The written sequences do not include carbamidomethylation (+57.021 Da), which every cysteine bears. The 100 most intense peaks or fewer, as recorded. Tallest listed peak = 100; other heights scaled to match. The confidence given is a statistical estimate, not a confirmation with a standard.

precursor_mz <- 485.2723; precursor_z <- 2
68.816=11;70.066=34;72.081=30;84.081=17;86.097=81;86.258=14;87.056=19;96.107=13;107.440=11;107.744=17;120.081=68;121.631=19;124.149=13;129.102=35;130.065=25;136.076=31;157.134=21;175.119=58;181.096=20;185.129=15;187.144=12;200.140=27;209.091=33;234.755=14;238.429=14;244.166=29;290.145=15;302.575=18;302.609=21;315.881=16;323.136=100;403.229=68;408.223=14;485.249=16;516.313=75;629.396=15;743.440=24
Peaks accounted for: 175.119 [y1]; 290.145 [y2]; 403.229 [y3]; 516.313 [y4]; 629.396 [y5]; 743.440 [y6]; 209.091 [b2-H2O]; 323.136 [b3-H2O]; 70.066 [imm. P]; 86.097 [imm. L/I]; 87.056 [imm. N]
Candidate: EPNLIIDR, 99%
Mods: none; Elemental formula: C42H72N12O14; Monoisotopic mass: 968.5291 Da; Error: +1.0 ppm; Intensity explained: 49%; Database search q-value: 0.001; Protein: Rieske domain-containing protein (ASPBRDRAFT_200894, A0A1L9U4J5); Precursor neutral mass: 968.530 Da

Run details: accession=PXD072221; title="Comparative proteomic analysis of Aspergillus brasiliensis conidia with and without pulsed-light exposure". Organism: Aspergillus brasiliensis CBS 101740. Conditions of this sample: strain: CBS 101740; material: conidia; treatment: untreated control; dose: 0 J/cm2. Protein cleavage by trypsin. Measurements were performed with Q Exactive HF as the instrument.